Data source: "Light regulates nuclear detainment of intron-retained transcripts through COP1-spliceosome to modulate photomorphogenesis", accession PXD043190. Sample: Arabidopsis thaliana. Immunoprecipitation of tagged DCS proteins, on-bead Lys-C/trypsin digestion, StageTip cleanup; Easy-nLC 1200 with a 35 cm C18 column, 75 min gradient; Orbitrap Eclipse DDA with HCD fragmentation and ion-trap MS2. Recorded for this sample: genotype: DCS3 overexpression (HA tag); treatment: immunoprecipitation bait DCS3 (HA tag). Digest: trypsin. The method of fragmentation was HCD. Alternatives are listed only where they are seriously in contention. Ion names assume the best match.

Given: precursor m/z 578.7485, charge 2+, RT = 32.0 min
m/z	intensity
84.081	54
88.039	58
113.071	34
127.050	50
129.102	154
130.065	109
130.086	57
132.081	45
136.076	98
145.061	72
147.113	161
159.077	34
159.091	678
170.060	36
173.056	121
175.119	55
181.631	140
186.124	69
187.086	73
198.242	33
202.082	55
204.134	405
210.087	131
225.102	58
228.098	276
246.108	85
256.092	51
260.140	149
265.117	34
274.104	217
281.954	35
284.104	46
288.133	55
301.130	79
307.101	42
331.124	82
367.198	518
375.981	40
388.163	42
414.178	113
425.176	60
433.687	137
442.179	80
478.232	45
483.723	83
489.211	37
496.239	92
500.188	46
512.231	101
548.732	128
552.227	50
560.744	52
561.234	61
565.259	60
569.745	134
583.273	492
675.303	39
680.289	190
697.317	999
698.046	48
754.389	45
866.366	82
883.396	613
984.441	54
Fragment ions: 147.113 y1 +K; 204.134 y2 +G; 367.198 y3 +Y; 496.239 y4 +E; 583.273 y5 +S; 697.317 y6 +N; 883.396 y7 +W; 984.441 y8 +T; 173.056 b2 +DG; 274.104 b3 +T; 129.102 y1-H2O; 130.086 y1-NH3; 186.124 y2-H2O; 478.232 y4-H2O; 565.259 y5-H2O; 680.289 y6-NH3; 866.366 y7-NH3; 433.687 y7-NH3++; 483.723 y8-H2O++; 512.231 y9-H2O++; 256.092 b3-H2O; 88.039 a1; 145.061 a2; 246.108 a3; 569.745 precursor-H2O++; 159.077 int GT; 202.082 int NS; 260.140 int TW-CO; 288.133 int TW; 301.130 int WN; 331.124 int NSE; 388.163 int WNS; 489.211 int TWNS; 84.081 imm(K-NH3); 136.076 imm(Y); 159.091 imm(W)
Rank 1: DGTWNSEYGK
P(correct): 0.99
Close rivals: -
Modifications: none; Theoretical neutral mass: 1155.4833 Da; Mass error: -0.7 ppm; Share of listed intensity explained: 77%; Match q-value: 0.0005; Measured neutral mass: 1155.482 Da; Residues whose order the peaks leave open: D1-G2